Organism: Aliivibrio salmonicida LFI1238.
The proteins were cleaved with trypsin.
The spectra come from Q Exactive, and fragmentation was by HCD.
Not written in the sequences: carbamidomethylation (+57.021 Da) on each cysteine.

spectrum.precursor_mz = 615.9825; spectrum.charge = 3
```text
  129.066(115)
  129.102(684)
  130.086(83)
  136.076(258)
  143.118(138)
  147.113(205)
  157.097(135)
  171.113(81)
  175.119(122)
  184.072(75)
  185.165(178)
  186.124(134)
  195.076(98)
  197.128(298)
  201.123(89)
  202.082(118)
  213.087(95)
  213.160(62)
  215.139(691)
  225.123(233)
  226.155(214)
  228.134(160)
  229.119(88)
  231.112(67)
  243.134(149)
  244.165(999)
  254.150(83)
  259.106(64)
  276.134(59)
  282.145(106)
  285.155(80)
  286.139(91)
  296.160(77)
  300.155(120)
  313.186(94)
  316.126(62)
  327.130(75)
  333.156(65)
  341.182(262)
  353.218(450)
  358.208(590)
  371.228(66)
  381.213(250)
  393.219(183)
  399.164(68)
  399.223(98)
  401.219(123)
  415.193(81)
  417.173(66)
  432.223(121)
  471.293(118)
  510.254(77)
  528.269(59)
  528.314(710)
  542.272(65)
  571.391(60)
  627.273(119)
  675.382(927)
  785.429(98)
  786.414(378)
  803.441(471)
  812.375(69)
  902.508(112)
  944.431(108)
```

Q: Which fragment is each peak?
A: 147.113 (y1); 244.165 (y2); 358.208 (y3); 471.293 (y4); 528.314 (y5); 675.382 (y6); 803.441 (y7); 902.508 (y8); 243.134 (b2); 300.155 (b3); 399.223 (b4); 528.269 (b5); 944.431 (b10); 129.102 (y1-H2O); 130.086 (y1-NH3); 226.155 (y2-H2O); 341.182 (y3-NH3); 786.414 (y7-NH3); 225.123 (b2-H2O); 282.145 (b3-H2O); 381.213 (b4-H2O); 510.254 (b5-H2O); 812.375 (b9-H2O); 215.139 (a2); 371.228 (a4); 143.118 (IG-CO internal); 157.097 (GV internal); 171.113 (IG internal); 184.072 (SN-H2O internal); 201.123 (VE-CO internal); 202.082 (SN internal); 228.134 (VQ internal); 229.119 (VE internal); 276.134 (QF internal); 285.155 (GIN internal); 286.139 (GVE internal); 316.126 (GGSN internal); 333.156 (QFG internal); 432.223 (VQFG internal)

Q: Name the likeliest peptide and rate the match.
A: EIGVETGGSNVQFGINPK
P(correct): 0.99
Competing matches: none

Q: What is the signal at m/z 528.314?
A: What appears at m/z 528.314 is y5, namely the last 5 residues (GINPK), charge 1+.

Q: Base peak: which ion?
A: m/z 244.165 represents y2, namely the last 2 residues (PK), charge 1+.